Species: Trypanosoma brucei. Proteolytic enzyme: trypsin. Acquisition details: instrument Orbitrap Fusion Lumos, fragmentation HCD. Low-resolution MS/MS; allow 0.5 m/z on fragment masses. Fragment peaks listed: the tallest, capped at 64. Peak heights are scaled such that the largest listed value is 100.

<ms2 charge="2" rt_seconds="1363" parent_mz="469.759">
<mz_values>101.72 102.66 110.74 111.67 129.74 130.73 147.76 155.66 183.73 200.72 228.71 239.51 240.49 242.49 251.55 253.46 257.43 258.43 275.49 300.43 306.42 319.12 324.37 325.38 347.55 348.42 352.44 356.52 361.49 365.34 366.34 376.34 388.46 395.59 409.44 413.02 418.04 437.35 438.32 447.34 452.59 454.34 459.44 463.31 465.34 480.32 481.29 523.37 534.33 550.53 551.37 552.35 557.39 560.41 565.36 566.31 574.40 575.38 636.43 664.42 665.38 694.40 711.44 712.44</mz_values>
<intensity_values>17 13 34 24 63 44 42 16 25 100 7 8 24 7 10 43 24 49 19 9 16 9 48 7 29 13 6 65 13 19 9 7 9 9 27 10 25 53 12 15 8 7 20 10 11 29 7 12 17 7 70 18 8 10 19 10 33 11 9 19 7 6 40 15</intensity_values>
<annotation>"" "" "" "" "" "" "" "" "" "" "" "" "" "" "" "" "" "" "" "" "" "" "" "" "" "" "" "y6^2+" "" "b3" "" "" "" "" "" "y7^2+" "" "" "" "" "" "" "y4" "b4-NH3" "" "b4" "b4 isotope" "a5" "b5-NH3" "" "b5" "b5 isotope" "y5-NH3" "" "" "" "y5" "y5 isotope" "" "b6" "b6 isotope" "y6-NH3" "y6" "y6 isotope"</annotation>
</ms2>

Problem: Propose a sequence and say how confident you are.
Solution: NLHDAIQK (0.99)

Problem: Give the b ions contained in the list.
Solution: b3, b4, b5 and b6.

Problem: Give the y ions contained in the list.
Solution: y4, y5, y6 and y7.

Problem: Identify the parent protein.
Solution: 69 kDa paraflagellar rod protein (PFRA, P22225), residues 300 to 307; it is shared, with other genes numbering 1.